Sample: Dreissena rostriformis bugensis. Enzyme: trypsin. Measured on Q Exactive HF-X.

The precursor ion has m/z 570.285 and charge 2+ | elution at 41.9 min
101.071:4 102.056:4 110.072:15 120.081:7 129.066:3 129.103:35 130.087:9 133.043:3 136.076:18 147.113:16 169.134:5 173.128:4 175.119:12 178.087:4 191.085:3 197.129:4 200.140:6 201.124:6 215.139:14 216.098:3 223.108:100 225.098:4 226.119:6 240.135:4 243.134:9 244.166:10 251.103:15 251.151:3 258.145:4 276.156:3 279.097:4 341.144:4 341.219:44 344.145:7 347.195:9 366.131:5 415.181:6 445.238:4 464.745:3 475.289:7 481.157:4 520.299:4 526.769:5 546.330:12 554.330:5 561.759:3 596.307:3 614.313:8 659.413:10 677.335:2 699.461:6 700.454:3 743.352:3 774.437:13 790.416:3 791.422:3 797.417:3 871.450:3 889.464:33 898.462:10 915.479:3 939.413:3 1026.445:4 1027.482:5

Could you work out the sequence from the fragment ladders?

Precursor m/z 570.285 at 2+ works out to 1138.555 Da neutral mass.

With water plus a proton (19.018) as the starting point, the y ladder from the C-terminus reads:
y1 147.113: +128.095 = K
y2 276.156: +129.043 = E
y3 347.195: +71.039 = A
y4 475.289: +128.094 = K
y5 546.330: +71.041 = A
y6 659.413: +113.083 = L/I
y7 774.437: +115.024 = D
y8 889.464: +115.027 = D
The last y ion falls 250.10 short of MH+, which corresponds to a gap that may be S + Y (this step gives no order)

b series read N-terminus first; origin at a proton (1.007):
b2 251.103: +250.096 = a gap that may be S + Y (this step gives no order)
b3 366.131: +115.028 = D
b4 481.157: +115.026 = D

From these steps alone: [gap 250.096]DDLAKAEK. L stands for leucine or isoleucine, which have the same mass.

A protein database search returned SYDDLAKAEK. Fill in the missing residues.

SY accounts for the 250.096 gap (calc. 250.095).
Total: 1138.551 Da calculated, 1138.555 Da from the precursor.

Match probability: 99%
What each peak is: 102.056 E immonium, 129.103 y1-H2O, 130.087 y1-NH3, 136.076 Y immonium, 147.113 y1, 200.140 internal AK, 223.108 a2, 251.103 b2, 258.145 y2-H2O, 276.156 y2, 279.097 internal YD, 344.145 internal DDL, 347.195 y3, 366.131 b3, 415.181 internal DDLA, 445.238 y8 2+, 475.289 y4, 481.157 b4, 526.769 y9 2+, 546.330 y5, 659.413 y6, 774.437 y7, 871.450 y8-H2O, 889.464 y8